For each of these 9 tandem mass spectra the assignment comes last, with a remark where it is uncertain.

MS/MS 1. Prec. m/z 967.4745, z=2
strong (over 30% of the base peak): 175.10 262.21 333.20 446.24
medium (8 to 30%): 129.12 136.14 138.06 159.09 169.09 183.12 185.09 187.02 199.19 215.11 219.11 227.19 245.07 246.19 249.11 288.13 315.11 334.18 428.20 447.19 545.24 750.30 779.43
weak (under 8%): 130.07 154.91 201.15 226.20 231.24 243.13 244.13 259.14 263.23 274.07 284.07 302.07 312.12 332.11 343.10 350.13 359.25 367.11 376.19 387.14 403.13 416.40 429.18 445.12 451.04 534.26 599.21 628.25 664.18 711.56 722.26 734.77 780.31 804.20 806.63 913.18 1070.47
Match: none found
Neutral mass: 1932.934 Da

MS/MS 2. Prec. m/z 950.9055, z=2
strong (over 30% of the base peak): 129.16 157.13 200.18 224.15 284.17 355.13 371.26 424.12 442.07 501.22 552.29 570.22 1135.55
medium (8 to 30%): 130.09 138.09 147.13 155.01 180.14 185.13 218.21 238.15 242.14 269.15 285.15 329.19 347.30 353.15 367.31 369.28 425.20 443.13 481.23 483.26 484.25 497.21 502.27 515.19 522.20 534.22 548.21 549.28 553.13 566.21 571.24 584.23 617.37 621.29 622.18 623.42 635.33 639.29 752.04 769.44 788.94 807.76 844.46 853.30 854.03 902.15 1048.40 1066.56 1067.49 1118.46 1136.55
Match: SPGEAKS(ph)PAEAKS(ph)PGEAK
Probability correct: 95%
PTMs: phosphorylation on S7 and phosphorylation on S13
Precursor error: -2.7 ppm
Neutral mass: 1899.796 Da
Residues the ladder does not order: S1-P2, S7-S13, P14-G15
Identified fragments:
m/z 129.16: y1-H2O
m/z 147.13: y1
m/z 157.13: a2
m/z 185.13: b2
m/z 200.18: y2-H2O
m/z 218.21: y2
m/z 224.15: b3-H2O
m/z 242.14: b3
m/z 329.19: y3-H2O
m/z 347.30: y3
m/z 353.15: b4-H2O
m/z 371.26: b4
m/z 424.12: b5-H2O
m/z 425.20: b5-H2O 13C
m/z 442.07: b5
m/z 443.13: b5 13C
m/z 483.26: y5-H2O
m/z 484.25: y5-H2O 13C
m/z 501.22: y5
m/z 502.27: y5 13C
m/z 534.22: y10++ or y11-H3PO4++
m/z 552.29: b6-H2O
m/z 570.22: b6
m/z 571.24: b6 13C
m/z 617.37: y12-H3PO4++ or b12++
m/z 639.29: b7-H3PO4
m/z 769.44: y8-H3PO4
m/z 902.15: precursor-H3PO4++
m/z 1066.56: y11-H3PO4
m/z 1135.55: b12-H3PO4
m/z 1136.55: b12-H3PO4 13C

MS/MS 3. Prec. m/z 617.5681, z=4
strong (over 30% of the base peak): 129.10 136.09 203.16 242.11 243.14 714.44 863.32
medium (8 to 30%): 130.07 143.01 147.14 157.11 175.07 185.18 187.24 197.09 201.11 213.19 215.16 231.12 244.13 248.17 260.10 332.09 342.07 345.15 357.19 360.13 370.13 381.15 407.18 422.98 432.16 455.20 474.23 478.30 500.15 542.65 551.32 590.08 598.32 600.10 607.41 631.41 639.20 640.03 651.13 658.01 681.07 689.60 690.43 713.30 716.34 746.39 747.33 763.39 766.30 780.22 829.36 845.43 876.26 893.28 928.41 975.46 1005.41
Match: not identified
Neutral mass: 2466.243 Da

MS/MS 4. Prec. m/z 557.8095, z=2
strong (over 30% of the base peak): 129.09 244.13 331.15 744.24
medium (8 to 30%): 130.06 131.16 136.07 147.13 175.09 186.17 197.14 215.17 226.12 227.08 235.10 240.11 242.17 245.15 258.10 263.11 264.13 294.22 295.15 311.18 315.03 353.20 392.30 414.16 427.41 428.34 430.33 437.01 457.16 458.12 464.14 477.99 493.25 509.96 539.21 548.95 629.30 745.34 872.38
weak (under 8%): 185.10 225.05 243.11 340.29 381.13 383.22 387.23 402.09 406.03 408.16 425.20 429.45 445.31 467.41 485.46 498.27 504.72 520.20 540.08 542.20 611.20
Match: no confident match
Neutral mass: 1113.604 Da

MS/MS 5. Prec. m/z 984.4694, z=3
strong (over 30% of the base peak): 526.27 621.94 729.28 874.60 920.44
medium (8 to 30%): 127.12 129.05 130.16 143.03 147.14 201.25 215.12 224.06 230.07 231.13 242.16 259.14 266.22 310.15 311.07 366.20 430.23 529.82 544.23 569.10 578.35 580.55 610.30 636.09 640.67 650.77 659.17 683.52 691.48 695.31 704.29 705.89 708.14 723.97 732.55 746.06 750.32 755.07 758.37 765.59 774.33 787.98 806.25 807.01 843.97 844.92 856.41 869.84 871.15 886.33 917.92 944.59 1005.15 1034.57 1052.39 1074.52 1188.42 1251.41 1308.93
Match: unknown
Neutral mass: 2950.386 Da

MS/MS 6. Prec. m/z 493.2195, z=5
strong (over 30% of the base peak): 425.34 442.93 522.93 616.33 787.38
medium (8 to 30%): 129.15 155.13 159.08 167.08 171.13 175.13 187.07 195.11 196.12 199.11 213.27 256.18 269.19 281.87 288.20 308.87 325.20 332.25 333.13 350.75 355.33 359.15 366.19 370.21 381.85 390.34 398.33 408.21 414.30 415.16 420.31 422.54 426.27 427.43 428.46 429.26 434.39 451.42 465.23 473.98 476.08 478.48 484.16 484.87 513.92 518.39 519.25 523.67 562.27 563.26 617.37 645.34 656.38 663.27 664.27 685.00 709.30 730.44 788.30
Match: ERREEQTDTS(ph)DGESVTHHIR
Probability correct: 50%
Alternatives: ERREEQTDT(ph)SDGESVTHHIR (30%); ERREEQTDTSDGES(ph)VTHHIR (10%); ERREEQT(ph)DTSDGESVTHHIR (10%)
Same sequence; the site is what is uncertain.
Neutral mass: 2461.061 Da
Identified fragments for the first candidate:
m/z 175.13: y1
m/z 288.20: y2
m/z 350.75: b5++
m/z 425.34: y3
m/z 426.27: y3 13C
m/z 465.23: b7++
m/z 522.93: b8++
m/z 562.27: y4
m/z 563.26: y4 13C
m/z 663.27: y5
m/z 664.27: y5 13C

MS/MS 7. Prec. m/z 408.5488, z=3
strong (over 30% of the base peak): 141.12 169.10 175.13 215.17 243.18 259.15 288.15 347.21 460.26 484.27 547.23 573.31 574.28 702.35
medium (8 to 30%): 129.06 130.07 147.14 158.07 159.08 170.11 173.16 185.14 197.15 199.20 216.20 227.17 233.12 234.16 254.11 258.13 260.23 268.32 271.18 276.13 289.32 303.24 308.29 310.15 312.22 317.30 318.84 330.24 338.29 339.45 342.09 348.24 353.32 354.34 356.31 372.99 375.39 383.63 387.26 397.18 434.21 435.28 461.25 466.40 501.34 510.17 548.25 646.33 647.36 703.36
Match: EKS(ph)PEIISIK
Probability correct: 99%
PTMs: phosphorylation on S3
Precursor error: +2.9 ppm
Neutral mass: 1222.625 Da
Residues the ladder does not order: E1-K2, S3-P4, S8-I9
Identified fragments:
m/z 129.06: y1-H2O
m/z 130.07: y1-NH3 or b2++
m/z 147.14: y1
m/z 258.13: b2
m/z 347.21: y3
m/z 460.26: y4
m/z 461.25: y4 13C
m/z 573.31: y5
m/z 574.28: y5 13C
m/z 702.35: y6
m/z 703.36: y6 13C

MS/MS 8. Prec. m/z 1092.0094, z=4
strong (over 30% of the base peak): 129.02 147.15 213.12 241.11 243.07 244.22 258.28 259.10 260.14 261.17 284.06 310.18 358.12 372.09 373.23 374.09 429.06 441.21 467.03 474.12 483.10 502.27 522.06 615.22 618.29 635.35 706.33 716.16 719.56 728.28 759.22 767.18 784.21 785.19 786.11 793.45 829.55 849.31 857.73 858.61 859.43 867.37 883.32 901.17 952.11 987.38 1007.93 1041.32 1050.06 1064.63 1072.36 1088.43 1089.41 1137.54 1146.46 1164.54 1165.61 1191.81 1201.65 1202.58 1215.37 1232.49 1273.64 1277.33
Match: unidentified
Neutral mass: 4364.008 Da

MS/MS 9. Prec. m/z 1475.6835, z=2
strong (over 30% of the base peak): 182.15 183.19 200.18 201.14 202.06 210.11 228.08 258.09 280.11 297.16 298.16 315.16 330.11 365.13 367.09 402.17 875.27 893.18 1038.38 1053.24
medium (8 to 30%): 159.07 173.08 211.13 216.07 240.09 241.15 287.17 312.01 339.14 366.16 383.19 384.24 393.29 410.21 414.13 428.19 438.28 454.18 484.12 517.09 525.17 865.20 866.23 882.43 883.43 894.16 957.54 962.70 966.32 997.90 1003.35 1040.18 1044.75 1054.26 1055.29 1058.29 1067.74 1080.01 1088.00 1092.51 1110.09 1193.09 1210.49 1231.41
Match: no confident match
Neutral mass: 2949.352 Da

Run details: Taxonomy: Mus musculus. The study asks how inhibiting Hsp90 in the spinal cord changes mu-opioid receptor signaling and morphine pain relief in mice. For proteomics, spinal cord lysates from mice treated intrathecally with the Hsp90 inhibitor 17-AAG or with vehicle (3 mice each) were compared by label-free quantitative proteomics. MS instrument: Orbitrap Fusion Lumos. The fragment scans are low resolution (about ±0.5 m/z).